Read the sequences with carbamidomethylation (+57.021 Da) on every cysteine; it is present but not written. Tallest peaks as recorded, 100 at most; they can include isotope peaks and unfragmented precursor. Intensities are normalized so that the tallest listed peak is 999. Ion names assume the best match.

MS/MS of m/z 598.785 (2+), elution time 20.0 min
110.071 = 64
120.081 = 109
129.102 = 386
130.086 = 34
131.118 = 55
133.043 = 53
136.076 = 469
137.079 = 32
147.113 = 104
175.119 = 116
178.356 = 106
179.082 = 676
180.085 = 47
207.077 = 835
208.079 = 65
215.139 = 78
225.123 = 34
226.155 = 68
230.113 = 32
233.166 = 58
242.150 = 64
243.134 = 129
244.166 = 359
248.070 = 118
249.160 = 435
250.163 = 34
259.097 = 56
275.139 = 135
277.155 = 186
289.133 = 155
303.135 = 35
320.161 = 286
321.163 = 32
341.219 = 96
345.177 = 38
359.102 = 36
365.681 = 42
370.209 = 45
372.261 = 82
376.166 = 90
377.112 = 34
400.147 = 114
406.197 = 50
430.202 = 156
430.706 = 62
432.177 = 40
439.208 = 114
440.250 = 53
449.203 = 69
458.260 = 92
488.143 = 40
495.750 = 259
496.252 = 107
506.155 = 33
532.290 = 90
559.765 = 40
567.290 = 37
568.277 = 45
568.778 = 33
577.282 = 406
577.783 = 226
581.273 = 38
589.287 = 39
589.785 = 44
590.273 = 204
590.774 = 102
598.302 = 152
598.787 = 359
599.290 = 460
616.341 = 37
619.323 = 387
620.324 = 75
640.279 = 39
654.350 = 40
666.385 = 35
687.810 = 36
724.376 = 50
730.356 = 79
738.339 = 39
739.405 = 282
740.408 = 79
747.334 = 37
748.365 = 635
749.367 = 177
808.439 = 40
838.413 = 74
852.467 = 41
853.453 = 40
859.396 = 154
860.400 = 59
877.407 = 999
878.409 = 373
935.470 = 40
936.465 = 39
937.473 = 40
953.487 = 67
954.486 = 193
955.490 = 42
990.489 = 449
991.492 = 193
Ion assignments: y(1)-H2O (129.10); y(1)-NH3 (130.09); immonium C(cam) (133.04); immonium Y (136.08); immonium Y M+1 (137.08); y(1) (147.11); a(1) (179.08); a(1) M+1 (180.09); b(1) (207.08); b(1) M+1 (208.08); LE-CO internal (215.14); LE-H2O internal (225.12); y(2)-H2O (226.16); LE internal (243.13); y(2) (244.17); SC internal (248.07); CK internal (289.13); b(2) (320.16); b(2) M+1 (321.16); ESC-H2O internal (359.10); y(6)-H2O^2 (365.68); y(3) (372.26); SCK internal (376.17); ESC internal (377.11); y(7)-H2O^2 (430.20); y(7)-H2O^2 M+1 (430.71); y(7)^2 (439.21); b(3) (449.20); y(8)^2 (495.75); y(8)^2 M+1 (496.25); EESC internal (506.16); y(4) (532.29); p-H2O^2 (589.79); p-NH3^2 (590.27); p-NH3^2 M+1 (590.77); p^2 (598.79); p^2 M+1 (599.29); y(5) (619.32); y(5) M+1 (620.32); y(6)-H2O (730.36); y(6) (748.37); y(6) M+1 (749.37); y(7)-H2O (859.40); y(7)-H2O M+1 (860.40); y(7) (877.41); y(7) M+1 (878.41); y(8) (990.49); y(8) M+1 (991.49)
Rank 1: [Carbamyl]-YLEESCKPK (prob. 80%)
Precursor neutral mass: 1195.555 Da

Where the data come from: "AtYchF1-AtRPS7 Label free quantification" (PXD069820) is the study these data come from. Origin (species): Arabidopsis thaliana. Sample conditions: material: whole seedlings; time: 11 days old. Cleavage enzyme: trypsin. Note that the data were acquired on Orbitrap Fusion Lumos with HCD fragmentation.